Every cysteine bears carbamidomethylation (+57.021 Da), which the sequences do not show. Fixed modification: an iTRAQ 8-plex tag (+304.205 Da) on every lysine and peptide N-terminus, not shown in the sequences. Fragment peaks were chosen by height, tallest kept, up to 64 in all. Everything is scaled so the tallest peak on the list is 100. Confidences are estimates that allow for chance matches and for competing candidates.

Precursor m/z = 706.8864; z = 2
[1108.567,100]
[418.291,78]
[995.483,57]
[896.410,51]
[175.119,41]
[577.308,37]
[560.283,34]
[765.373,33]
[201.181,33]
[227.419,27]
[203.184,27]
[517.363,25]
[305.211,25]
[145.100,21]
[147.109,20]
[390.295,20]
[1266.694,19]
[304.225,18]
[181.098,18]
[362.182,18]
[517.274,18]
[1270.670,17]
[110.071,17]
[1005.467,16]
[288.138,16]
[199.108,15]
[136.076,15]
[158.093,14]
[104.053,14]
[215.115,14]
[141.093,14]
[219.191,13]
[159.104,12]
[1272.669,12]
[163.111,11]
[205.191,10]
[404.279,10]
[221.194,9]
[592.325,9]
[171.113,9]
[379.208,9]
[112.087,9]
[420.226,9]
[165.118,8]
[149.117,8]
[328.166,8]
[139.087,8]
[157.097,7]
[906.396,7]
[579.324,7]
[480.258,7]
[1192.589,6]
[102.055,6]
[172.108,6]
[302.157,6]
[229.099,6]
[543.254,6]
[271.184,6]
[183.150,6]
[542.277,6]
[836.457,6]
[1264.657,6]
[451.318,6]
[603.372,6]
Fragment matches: 418.291 b1, 995.483 y9, 896.410 y8, 175.119 y1, 577.308 y5, 560.283 y5-NH3, 765.373 y7, 517.363 b2, 305.211 cleaved tag, 390.295 a1, 181.098 internal-PT-H2O, 362.182 y3-NH3, 288.138 internal-VMG, 199.108 internal-PT, 158.093 y1-NH3, 104.053 imm(M), 215.115 y2-NH3, 171.113 internal-PT-CO, 379.208 y3, 112.087 imm(R-NH3), 480.258 y4, 229.099 internal-MP, 836.457 b5
Leading candidate: LVMGMPTFGR
Reliability: 99%
Formula: C56[13C]7H105N16[15N]O15S2
Precursor mass error: -2.8 ppm
Bonds covered: 7 of 9
Source protein: Chitinase-3-like protein 1 (CHI3L1, A0A452DPW1)
Location: 262-271
Precursor neutral mass: 1411.758 Da
Residues whose order the peaks leave open: G4-M5, F8-G9

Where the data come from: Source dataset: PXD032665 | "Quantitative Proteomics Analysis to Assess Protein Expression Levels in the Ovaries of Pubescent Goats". Organism of origin: Capra hircus. The enzyme used for digestion was trypsin. Instrument | Q Exactive HF.